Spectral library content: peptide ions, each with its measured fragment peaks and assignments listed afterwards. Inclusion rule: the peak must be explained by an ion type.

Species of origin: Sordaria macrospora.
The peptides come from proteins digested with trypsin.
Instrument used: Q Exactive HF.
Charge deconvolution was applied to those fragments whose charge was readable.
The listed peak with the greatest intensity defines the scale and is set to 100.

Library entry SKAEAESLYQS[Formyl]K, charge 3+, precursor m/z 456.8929
* 753.3793 -> 26 (y6);
* 703.3298 -> 11 (b7);
* 685.3152 -> 13 (b7-H2O);
* 666.3497 -> 12 (y5);
* 616.2956 -> 10 (b6);
* 598.2837 -> 2 (b6-H2O);
* 553.2631 -> 100 (y4);
* 487.2515 -> 17 (b5);
* 469.2397 -> 6 (b5-H2O);
* 416.2146 -> 10 (b4);
* 398.2026 -> 5 (b4-H2O);
* 390.1989 -> 20 (y3);
* 373.1717 -> 27 (y3-NH3);
* 372.1891 -> 14 (y3-H2O);
* 292.1299 -> 20 (internal YQ);
* 288.1203 -> 2 (internal AES);
* 287.1727 -> 5 (b3);
* 277.1352 -> 5 (y4²⁺);
* 272.1234 -> 7 (internal AEA);
* 269.1612 -> 6 (b3-H2O);
* 262.1404 -> 29 (y2);
* 244.1298 -> 15 (b5²⁺);
* 216.1352 -> 17 (b2);
* 201.1228 -> 8 (internal SL);
* 201.0878 -> 20 (internal AE);
* 199.1087 -> 5 (b2-NH3);
* 198.1242 -> 5 (b2-H2O);
* 173.1288 -> 24 (internal SL-CO);
* 173.0927 -> 8 (internal AE-CO);
* 147.1137 -> 9 (y1);
* 136.0761 -> 56 (Imm-Y);
* 130.0867 -> 4 (y1-NH3);
* 129.1027 -> 45 (y1-H2O);
* 102.0556 -> 26 (Imm-E)
How sure: 90%

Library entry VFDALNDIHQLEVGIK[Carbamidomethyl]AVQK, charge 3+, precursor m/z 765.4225
* 2195.1895 -> 29 (y19);
* 2048.1194 -> 100 (y18);
* 2030.0906 -> 27 (y18-H2O);
* 1933.0911 -> 40 (y17);
* 1862.0533 -> 46 (y16);
* 1748.9703 -> 42 (y15);
* 1406.8199 -> 15 (y12);
* 1252.7229 -> 7 (y11-NH3);
* 1141.7021 -> 17 (y10);
* 899.5759 -> 16 (y8);
* 800.5055 -> 31 (y7);
* 703.9089 -> 19 (y12²⁺);
* 630.3948 -> 17 (y5);
* 445.2774 -> 14 (y4);
* 433.2084 -> 10 (b4);
* 374.2409 -> 9 (y3);
* 362.1718 -> 32 (b3);
* 334.1400 -> 15 (internal FDA);
* 300.1553 -> 6 (internal DAL);
* 275.1720 -> 8 (y2);
* 263.1025 -> 17 (internal FD);
* 258.1435 -> 8 (y2-NH3);
* 257.1610 -> 6 (y2-H2O);
* 247.1447 -> 21 (b2);
* 228.1349 -> 6 (internal LN);
* 219.1498 -> 72 (a2)
How sure: 90%

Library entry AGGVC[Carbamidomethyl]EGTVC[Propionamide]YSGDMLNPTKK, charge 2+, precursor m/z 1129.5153
* 1813.8525 -> 13 (y16);
* 1795.8535 -> 4 (y16-H2O);
* 1667.7910 -> 5 (y15-NH3);
* 1627.7809 -> 16 (y14);
* 1526.7515 -> 7 (y13);
* 1427.6669 -> 100 (y12);
* 1410.6544 -> 7 (y12-NH3);
* 1253.6204 -> 45 (y11);
* 1090.5593 -> 46 (y10);
* 1003.5267 -> 24 (y9);
* 946.5101 -> 6 (y8);
* 813.3522 -> 19 (b9-H2O);
* 732.3016 -> 8 (b8);
* 714.2913 -> 24 (b8-H2O);
* 700.4380 -> 10 (y6);
* 631.2542 -> 4 (b7);
* 587.3521 -> 34 (y5);
* 574.2309 -> 9 (b6);
* 570.3285 -> 5 (y5-NH3);
* 556.2202 -> 4 (b6-H2O);
* 473.3093 -> 80 (y4);
* 455.2984 -> 10 (y4-H2O);
* 448.1540 -> 4 (internal C[Carbamidomethyl]EGT);
* 445.1871 -> 9 (b5);
* 417.1927 -> 6 (a5);
* 376.2575 -> 5 (y3);
* 347.1014 -> 9 (internal C[Carbamidomethyl]EG);
* 327.2033 -> 23 (internal PTK);
* 290.0809 -> 12 (internal C[Carbamidomethyl]E);
* 285.1565 -> 16 (b4);
* 275.2082 -> 11 (y2);
* 257.1615 -> 30 (a4);
* 230.1498 -> 5 (internal TK);
* 186.0876 -> 9 (b3)
How sure: 90%